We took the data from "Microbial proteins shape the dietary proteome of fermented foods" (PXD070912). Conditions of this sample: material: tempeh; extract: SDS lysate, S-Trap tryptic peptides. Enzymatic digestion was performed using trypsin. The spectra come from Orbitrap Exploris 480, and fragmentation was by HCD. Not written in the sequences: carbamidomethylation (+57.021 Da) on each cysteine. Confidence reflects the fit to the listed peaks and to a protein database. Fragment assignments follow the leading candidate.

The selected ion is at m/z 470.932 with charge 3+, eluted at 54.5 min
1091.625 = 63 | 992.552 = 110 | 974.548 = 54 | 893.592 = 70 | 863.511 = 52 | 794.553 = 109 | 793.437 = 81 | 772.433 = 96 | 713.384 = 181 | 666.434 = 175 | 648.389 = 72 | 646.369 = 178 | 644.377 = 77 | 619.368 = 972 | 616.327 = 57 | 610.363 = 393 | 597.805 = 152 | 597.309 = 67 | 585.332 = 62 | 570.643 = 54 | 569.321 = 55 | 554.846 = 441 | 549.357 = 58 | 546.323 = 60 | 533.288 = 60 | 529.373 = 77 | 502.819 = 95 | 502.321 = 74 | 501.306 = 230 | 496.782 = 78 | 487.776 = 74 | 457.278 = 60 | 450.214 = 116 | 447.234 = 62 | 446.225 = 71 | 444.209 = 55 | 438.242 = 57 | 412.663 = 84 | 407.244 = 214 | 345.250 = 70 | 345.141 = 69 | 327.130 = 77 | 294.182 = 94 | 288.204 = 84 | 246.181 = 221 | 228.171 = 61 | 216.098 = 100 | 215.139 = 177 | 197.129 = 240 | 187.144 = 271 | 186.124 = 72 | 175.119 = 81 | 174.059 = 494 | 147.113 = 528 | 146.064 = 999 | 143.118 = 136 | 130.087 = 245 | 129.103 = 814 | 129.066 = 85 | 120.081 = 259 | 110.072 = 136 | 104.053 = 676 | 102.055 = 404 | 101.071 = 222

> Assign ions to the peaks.
- 101.071: Imm-Q
- 102.055: Imm-E
- 104.053: Imm-M
- 110.072: Imm-H
- 129.103: y1-18
- 130.087: y1-17
- 146.064: a1
- 147.113: y1
- 174.059: b1
- 216.098: int(SQ)
- 228.171: y2-18
- 246.181: y2
- 327.130: int(ESQ-18)
- 345.141: int(ESQ)
- 345.250: y3
- 444.209: int(ESQV)
- 502.819: y9-17^2
- 529.373: y5
- 554.846: y10^2
- 610.363: y11-18^2
- 619.368: y11^2
- 666.434: y6
- 893.592: y8

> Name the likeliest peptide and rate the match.
(ac)-MESQVKHALVVK, 99%

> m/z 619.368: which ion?
m/z 619.368, ion y11^2, the last 11 residues (ESQVKHALVVK), charge 2+.